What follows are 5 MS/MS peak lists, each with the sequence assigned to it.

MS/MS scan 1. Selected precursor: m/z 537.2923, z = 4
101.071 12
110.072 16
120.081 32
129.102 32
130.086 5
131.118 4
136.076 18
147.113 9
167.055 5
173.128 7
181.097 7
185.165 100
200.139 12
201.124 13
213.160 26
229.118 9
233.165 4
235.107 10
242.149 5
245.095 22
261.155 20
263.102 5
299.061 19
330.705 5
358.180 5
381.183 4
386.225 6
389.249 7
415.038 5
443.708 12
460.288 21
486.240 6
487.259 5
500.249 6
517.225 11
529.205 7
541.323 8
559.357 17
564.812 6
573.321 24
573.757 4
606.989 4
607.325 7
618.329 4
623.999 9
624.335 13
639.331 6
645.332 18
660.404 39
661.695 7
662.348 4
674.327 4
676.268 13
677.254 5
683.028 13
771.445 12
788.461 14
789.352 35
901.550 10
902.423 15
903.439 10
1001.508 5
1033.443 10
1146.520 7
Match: VLDFEHFLPM(+15.99)LQTVAKNK
Assignment confidence: firm, 99%
Formula: C99H156N24O27S | Monoisotopic mass: 2145.1292 Da | Source protein: Myosin light polypeptide 6 (MYL6, P60660) | Order not fixed by the main ion series: F4-L8, P9-M10
Labelled peaks:
| m/z | ion |
|---|---|
| 101.071 | immonium Q |
| 110.072 | immonium H |
| 120.081 | immonium F |
| 129.102 | y1-H2O |
| 130.086 | y1-NH3 |
| 147.113 | y1 |
| 173.128 | internal TV-CO |
| 185.165 | a2 |
| 200.139 | internal AK |
| 201.124 | internal TV |
| 213.160 | b2 |
| 229.118 | internal LD |
| 235.107 | internal DF-CO |
| 242.149 | internal LQ |
| 245.095 | internal PM(+15.99) |
| 261.155 | y2 |
| 263.102 | internal DF |
| 330.705 | y6++ |
| 358.180 | internal LPM(+15.99) |
| 386.225 | y7-NH3++ |
| 389.249 | y3 |
| 460.288 | y4 |
| 486.240 | internal PM(+15.99)LQ |
| 529.205 | internal DFEH |
| 541.323 | y10-CH4SO++ |
| 559.357 | y5 |
| 564.812 | y10-NH3++ |
| 573.321 | y10++ |
| 606.989 | y15+++ |
| 607.325 | y15+++ M+1 |
| 645.332 | y16+++ |
| 660.404 | y6 |
| 683.028 | y17+++ |
| 788.461 | y7 |
| 901.550 | y8 |
| 1001.508 | b8 |

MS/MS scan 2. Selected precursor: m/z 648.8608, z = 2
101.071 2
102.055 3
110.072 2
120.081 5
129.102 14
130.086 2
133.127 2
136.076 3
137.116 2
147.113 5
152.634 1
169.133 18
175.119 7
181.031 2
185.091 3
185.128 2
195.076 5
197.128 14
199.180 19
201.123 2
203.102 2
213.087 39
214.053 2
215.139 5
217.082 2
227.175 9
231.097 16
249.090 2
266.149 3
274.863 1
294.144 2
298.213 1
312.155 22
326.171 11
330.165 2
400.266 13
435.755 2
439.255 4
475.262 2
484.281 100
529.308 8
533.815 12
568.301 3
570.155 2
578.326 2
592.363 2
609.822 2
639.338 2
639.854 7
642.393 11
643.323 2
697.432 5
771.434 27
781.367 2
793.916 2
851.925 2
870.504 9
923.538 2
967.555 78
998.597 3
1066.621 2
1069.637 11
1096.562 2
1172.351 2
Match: ETVPVELEPKR
Assignment confidence: firm, 99%
Formula: C57H97N15O19 | Monoisotopic mass: 1295.7085 Da | Source protein: OTU domain-containing protein 4 (OTUD4, Q01804) | Order not fixed by the main ion series: E1-T2, P9-K10
Labelled peaks:
| m/z | ion |
|---|---|
| 102.055 | a1 |
| 169.133 | internal VP-CO |
| 175.119 | y1 |
| 197.128 | internal VP |
| 201.123 | internal TV |
| 203.102 | a2 |
| 213.087 | b2-H2O |
| 231.097 | b2 |
| 312.155 | b3-H2O |
| 326.171 | internal PVE |
| 330.165 | b3 |
| 400.266 | y3 |
| 435.755 | y7++ |
| 439.255 | internal PVEL |
| 484.281 | y8++ |
| 529.308 | y4 |
| 533.815 | y9++ |
| 568.301 | internal PVELE |
| 639.854 | precursor-H2O++ |
| 642.393 | y5 |
| 771.434 | y6 |
| 870.504 | y7 |
| 967.555 | y8 |
| 1066.621 | y9 |

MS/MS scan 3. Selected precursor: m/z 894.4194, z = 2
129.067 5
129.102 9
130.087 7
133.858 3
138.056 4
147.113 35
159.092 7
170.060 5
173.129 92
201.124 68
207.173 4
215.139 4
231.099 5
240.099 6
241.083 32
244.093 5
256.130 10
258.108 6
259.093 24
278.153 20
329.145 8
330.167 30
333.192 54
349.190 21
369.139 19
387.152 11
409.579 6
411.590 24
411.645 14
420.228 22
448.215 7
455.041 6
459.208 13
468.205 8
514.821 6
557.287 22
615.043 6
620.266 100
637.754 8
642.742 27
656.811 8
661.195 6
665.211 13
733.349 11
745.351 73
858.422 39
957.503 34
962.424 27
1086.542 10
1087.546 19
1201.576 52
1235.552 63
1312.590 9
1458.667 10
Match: SLEEQN(+0.98)EVIGMHAAMK
Assignment confidence: firm, 98%
Formula: C74H122N20O27S2 | Monoisotopic mass: 1786.8230 Da | Source protein: Protein adenylyltransferase FICD (FICD, Q9BVA6) | Order not fixed by the main ion series: S1-L2, G10-M11
Labelled peaks:
| m/z | ion |
|---|---|
| 129.102 | y1-H2O |
| 130.087 | y1-NH3 |
| 147.113 | y1 |
| 173.129 | a2 |
| 201.124 | b2 |
| 231.099 | internal EE-CO |
| 240.099 | internal EQ-H2O |
| 241.083 | internal EE-H2O |
| 244.093 | internal QN(+0.98) |
| 258.108 | internal EQ |
| 259.093 | internal EE |
| 278.153 | y2 |
| 330.167 | b3 |
| 349.190 | y3 |
| 369.139 | internal EEQ-H2O |
| 387.152 | internal EEQ |
| 420.228 | y4 |
| 459.208 | b4 |
| 557.287 | y5 |
| 656.811 | y12-NH3++ |
| 745.351 | y7 |
| 858.422 | y8 |
| 957.503 | y9 |
| 1086.542 | y10 |
| 1201.576 | y11 |
| 1312.590 | y12-NH3 |
| 1458.667 | y13 |

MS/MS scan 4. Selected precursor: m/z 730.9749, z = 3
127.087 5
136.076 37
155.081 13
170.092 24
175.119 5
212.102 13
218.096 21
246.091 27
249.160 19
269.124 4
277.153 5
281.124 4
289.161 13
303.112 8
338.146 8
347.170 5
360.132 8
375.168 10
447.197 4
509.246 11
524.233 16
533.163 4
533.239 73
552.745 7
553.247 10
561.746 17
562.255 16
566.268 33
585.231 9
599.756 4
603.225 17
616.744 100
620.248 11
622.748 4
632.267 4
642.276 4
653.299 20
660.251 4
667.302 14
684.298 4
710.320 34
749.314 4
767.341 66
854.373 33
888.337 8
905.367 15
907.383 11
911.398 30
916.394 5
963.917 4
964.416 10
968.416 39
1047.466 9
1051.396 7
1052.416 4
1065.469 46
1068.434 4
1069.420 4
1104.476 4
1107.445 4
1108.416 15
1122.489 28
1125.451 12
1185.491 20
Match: NMGGPYGGGNYGPGGSGGSGGYGGR via the M+1 peak
Assignment confidence: good, 90%
Formula: C90H128N30O33S | Monoisotopic mass: 2188.8981 Da | Source protein: Heterogeneous nuclear ribonucleoproteins A2/B1 (HNRNPA2B1, P22626) | Order not fixed by the main ion series: N1-M2, P5-Y6, G7-Y11, G21-Y22
Labelled peaks:
| m/z | ion |
|---|---|
| 127.087 | internal GP-CO |
| 136.076 | immonium Y |
| 155.081 | internal GP |
| 175.119 | y1 |
| 212.102 | internal GGP |
| 218.096 | a2 |
| 246.091 | b2 |
| 269.124 | internal GPGG |
| 289.161 | y3 |
| 303.112 | b3 |
| 360.132 | b4 |
| 375.168 | y9-H2O++ |
| 447.197 | y11-H2O++ |
| 509.246 | y5 |
| 524.233 | y13-H2O++ |
| 533.239 | y13++ |
| 552.745 | y14-H2O++ |
| 553.247 | y14-H2O++ M+1 |
| 561.746 | y14++ |
| 566.268 | y6 |
| 603.225 | b6-NH3 |
| 620.248 | b6 |
| 653.299 | y7 |
| 710.320 | y8 |
| 767.341 | y9 |
| 854.373 | y10 |
| 888.337 | b10-NH3 |
| 907.383 | y21-NH3++ |
| 911.398 | y11 |
| 968.416 | y12 |
| 1047.466 | y13-H2O |
| 1051.396 | b11-NH3 |
| 1065.469 | y13 |
| 1104.476 | y14-H2O |
| 1108.416 | b12-NH3 |
| 1122.489 | y14 |

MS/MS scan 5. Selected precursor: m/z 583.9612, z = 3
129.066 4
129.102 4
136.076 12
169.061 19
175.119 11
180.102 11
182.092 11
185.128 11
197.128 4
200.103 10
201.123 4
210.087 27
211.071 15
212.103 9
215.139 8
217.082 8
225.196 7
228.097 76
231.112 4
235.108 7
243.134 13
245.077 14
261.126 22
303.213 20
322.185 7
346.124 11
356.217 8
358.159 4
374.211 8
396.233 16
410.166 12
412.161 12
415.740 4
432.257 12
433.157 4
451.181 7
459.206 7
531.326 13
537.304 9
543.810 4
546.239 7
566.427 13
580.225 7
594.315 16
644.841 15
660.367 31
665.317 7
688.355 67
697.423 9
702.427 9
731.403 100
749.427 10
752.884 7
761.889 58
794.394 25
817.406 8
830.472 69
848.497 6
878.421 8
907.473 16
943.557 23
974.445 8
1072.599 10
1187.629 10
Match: (+42.01)-GQFSTDELVAEVEKR
Assignment confidence: firm, 99%
Formula: C75H120N20O28 | Monoisotopic mass: 1748.8581 Da | Order not fixed by the main ion series: G1-Q2
Labelled peaks:
| m/z | ion |
|---|---|
| 175.119 | y1 |
| 200.103 | a2 |
| 210.087 | b2-H2O |
| 211.071 | b2-NH3 |
| 215.139 | internal EL-CO |
| 217.082 | internal TD |
| 228.097 | b2 |
| 235.108 | internal FS |
| 243.134 | internal EL |
| 245.077 | internal DE |
| 303.213 | y2 |
| 346.124 | internal TDE |
| 358.159 | internal DEL |
| 415.740 | y7++ |
| 432.257 | y3 |
| 433.157 | internal STDE |
| 451.181 | internal FSTD |
| 459.206 | internal TDEL |
| 531.326 | y4 |
| 594.315 | y10++ |
| 644.841 | y11++ |
| 660.367 | y5 |
| 688.355 | y12++ |
| 731.403 | y6 |
| 752.884 | y13-H2O++ |
| 761.889 | y13++ |
| 817.406 | y14-NH3++ |
| 830.472 | y7 |
| 943.557 | y8 |
| 1072.599 | y9 |
| 1187.629 | y10 |

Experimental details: Species sampled: Homo sapiens. Protease for the digest: trypsin. For these spectra the fragmentation method was HCD.